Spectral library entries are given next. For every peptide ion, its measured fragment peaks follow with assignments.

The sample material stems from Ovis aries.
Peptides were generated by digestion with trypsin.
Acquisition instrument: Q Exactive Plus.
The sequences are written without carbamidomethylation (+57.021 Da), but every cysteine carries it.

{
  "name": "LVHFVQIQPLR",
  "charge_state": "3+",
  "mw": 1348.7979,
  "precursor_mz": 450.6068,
  "mass_to_charge": [101.071, 102.055, 110.071, 112.087, 113.071, 115.087, 116.071, 120.081, 129.066, 129.102, 130.065, 131.081, 132.102, 133.097, 136.075, 141.066, 147.112, 157.097, 157.108, 157.134, 158.092, 159.092, 173.128, 175.119, 183.113, 183.149, 184.073, 185.165, 187.072, 187.144, 188.070, 192.076, 197.128, 199.181, 201.123, 206.093, 209.104, 211.144, 215.139, 228.134, 229.118, 237.134, 242.149, 243.134, 244.165, 249.160, 254.148, 255.145, 257.139, 271.176, 277.153, 284.683, 285.134, 288.203, 307.194, 321.155, 322.188, 332.207, 338.182, 340.200, 350.218, 366.192, 368.230, 384.203, 385.255, 416.229, 425.258, 433.258, 434.240, 444.727, 453.224, 461.250, 469.289, 471.238, 473.285, 488.317, 495.303, 496.290, 497.288, 512.260, 513.314, 524.260, 559.353, 564.316, 571.354, 596.355, 604.324, 611.329, 613.381, 614.363, 625.333, 626.397, 670.426, 672.439, 724.414, 743.474, 751.392, 763.193, 800.497, 888.445],
  "intensity": [14, 6, 24, 3, 4, 3, 5, 20, 3, 9, 3, 3, 4, 2, 17, 3, 3, 6, 2, 3, 9, 4, 7, 100, 4, 2, 2, 2, 2, 2, 3, 2, 4, 2, 9, 2, 2, 2, 2, 7, 2, 2, 3, 3, 5, 18, 2, 2, 4, 4, 8, 4, 10, 4, 2, 22, 4, 2, 4, 3, 14, 3, 3, 3, 34, 6, 2, 2, 12, 3, 4, 2, 2, 2, 2, 5, 3, 10, 11, 2, 8, 2, 12, 3, 5, 9, 6, 2, 2, 2, 2, 6, 3, 7, 9, 5, 9, 3, 10, 2],
  "ion": ["imm(Q)", "", "imm(H)", "imm(R-NH3)", "", "", "", "imm(F)", "", "", "", "", "", "", "", "", "", "", "y_1-H2O", "", "y_1-NH3", "", "", "y_1", "", "int(PL-CO)", "", "a_2", "", "", "", "", "", "", "", "", "", "int(PL)", "", "int(VQ)", "", "int(VH)", "int(QI)", "", "", "", "", "", "int(HF-CO)", "y_2-NH3", "", "", "int(HF)", "y_2", "", "", "", "b_3-H2O", "", "", "b_3", "", "y_3-NH3", "int(VHF)", "y_3", "", "", "", "", "", "", "", "a_4", "", "", "", "y_4-H2O", "y_4-NH3", "b_4", "int(HFVQ)", "y_4", "", "", "", "", "b_5", "", "", "", "", "", "y_5", "", "", "b_6", "", "", "", "", ""]
}
Match probability: 99%

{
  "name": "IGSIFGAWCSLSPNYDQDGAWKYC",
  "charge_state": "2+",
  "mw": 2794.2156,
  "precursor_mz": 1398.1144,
  "mass_to_charge": [201.124, 204.086, 212.103, 228.134, 240.134, 242.149, 258.145, 275.178, 276.134, 298.154, 311.632, 315.147, 315.181, 318.181, 325.223, 326.231, 342.112, 343.236, 353.217, 375.167, 387.203, 405.212, 430.172, 432.120, 458.237, 462.207, 470.206, 490.190, 494.277, 505.274, 514.645, 515.258, 532.292, 575.297, 606.307, 622.241, 650.247, 656.288, 701.337, 716.261, 733.276, 763.927, 773.915, 784.345, 820.310, 822.349, 836.332, 861.336, 899.377, 948.373, 971.427, 978.487, 992.452, 1010.409, 1019.424, 1027.412, 1061.471, 1142.464, 1305.515, 1320.566, 1336.555, 1338.578, 1516.614, 1586.653, 1603.655, 1605.633, 1710.829, 1803.755, 1805.788, 1830.522, 1905.937, 1964.805, 2331.433],
  "intensity": [18, 64, 15, 12, 50, 14, 34, 10, 19, 25, 11, 17, 41, 18, 19, 11, 37, 19, 15, 13, 38, 13, 18, 19, 30, 15, 64, 15, 12, 17, 13, 44, 18, 20, 17, 12, 13, 39, 18, 15, 40, 17, 15, 38, 27, 16, 14, 19, 32, 20, 12, 16, 22, 17, 23, 30, 17, 24, 18, 21, 16, 19, 100, 18, 51, 28, 15, 26, 17, 14, 19, 32, 14],
  "ion": ["", "", "", "", "b_3-H2O", "", "b_3", "", "int(FGA)", "", "", "int(GAW)", "", "int(IFG)", "", "", "y_2", "", "b_4-H2O", "int(PNY)", "", "int(GSIF)", "int(DGAW)", "", "", "", "y_3", "int(PNYD)", "", "", "", "", "", "", "", "", "", "y_4", "", "", "int(PNYDQD)", "", "", "y_6", "", "", "", "", "y_7", "", "", "", "b_9", "y_8-NH3", "", "y_8", "b_10-H2O", "y_9", "y_10", "", "", "", "y_12", "y_13-NH3", "y_13", "", "", "y_15", "", "", "", "", ""]
}
Match probability: 98%

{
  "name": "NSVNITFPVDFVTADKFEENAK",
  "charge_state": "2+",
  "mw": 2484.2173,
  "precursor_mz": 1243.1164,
  "mass_to_charge": [174.087, 184.072, 200.139, 202.082, 204.087, 214.118, 228.134, 240.135, 258.144, 273.157, 283.140, 284.124, 301.151, 311.171, 312.154, 329.182, 332.193, 333.192, 344.197, 387.202, 397.184, 398.166, 415.193, 431.232, 432.186, 458.240, 459.223, 461.242, 462.237, 483.255, 490.194, 500.287, 511.252, 513.243, 515.269, 516.246, 528.278, 531.254, 558.294, 576.275, 590.277, 594.288, 595.278, 611.318, 612.304, 629.338, 630.325, 645.295, 659.336, 704.338, 705.350, 713.369, 730.376, 733.274, 737.343, 741.358, 758.382, 761.391, 776.392, 819.368, 845.405, 848.423, 855.422, 865.442, 973.508, 980.466, 982.441, 1051.504, 1102.557, 1120.570, 1135.537, 1152.555, 1154.543, 1193.522, 1249.612, 1251.621, 1252.605, 1280.559, 1378.653, 1381.672, 1398.686, 1480.685, 1492.703, 1493.700, 1496.696, 1497.717, 1513.717, 1563.728, 1581.746, 1612.791, 1640.706, 1691.838, 1692.819, 1709.840, 1824.768, 1839.872, 1856.914, 1939.941, 1940.917, 1957.964],
  "intensity": [6, 4, 9, 19, 7, 7, 10, 7, 6, 4, 17, 4, 35, 15, 13, 7, 4, 4, 4, 8, 5, 9, 30, 5, 5, 5, 13, 11, 4, 6, 5, 6, 7, 8, 5, 4, 16, 4, 8, 6, 6, 6, 4, 8, 9, 5, 4, 5, 5, 5, 4, 6, 4, 5, 12, 8, 8, 4, 4, 5, 8, 5, 6, 29, 5, 17, 5, 13, 5, 8, 5, 28, 5, 26, 10, 13, 7, 11, 8, 4, 21, 6, 5, 6, 4, 4, 17, 6, 4, 7, 7, 11, 18, 100, 7, 6, 23, 4, 5, 29],
  "ion": ["a_2", "b_2-H2O", "y_2-H2O", "b_2", "", "int(VN)", "int(NI)", "", "", "a_3", "b_3-H2O", "b_3-NH3", "b_3", "int(NIT-H2O)", "int(PVD)", "int(NIT)", "y_3", "", "int(FPV)", "", "b_4-H2O", "b_4-NH3", "b_4", "", "", "", "int(FPVD)", "int(VDFV)", "int(ADKF)", "", "", "", "b_5-NH3", "", "", "", "b_5", "", "int(PVDFV)", "", "y_5", "", "", "b_6-H2O", "b_6-NH3", "", "", "", "int(PVDFVT)", "", "", "", "", "", "y_6", "", "b_7-H2O", "", "b_7", "", "", "y_7-NH3", "y_15++", "y_7", "", "y_8", "", "y_9", "", "", "y_10-NH3", "y_10", "", "", "", "y_11", "", "", "", "y_12-NH3", "y_12", "", "", "", "y_13-NH3", "", "y_13", "", "", "y_14", "", "y_15-H2O", "y_15-NH3", "y_15", "", "y_16-NH3", "y_16", "y_17-H2O", "y_17-NH3", "y_17"]
}
Match probability: 99%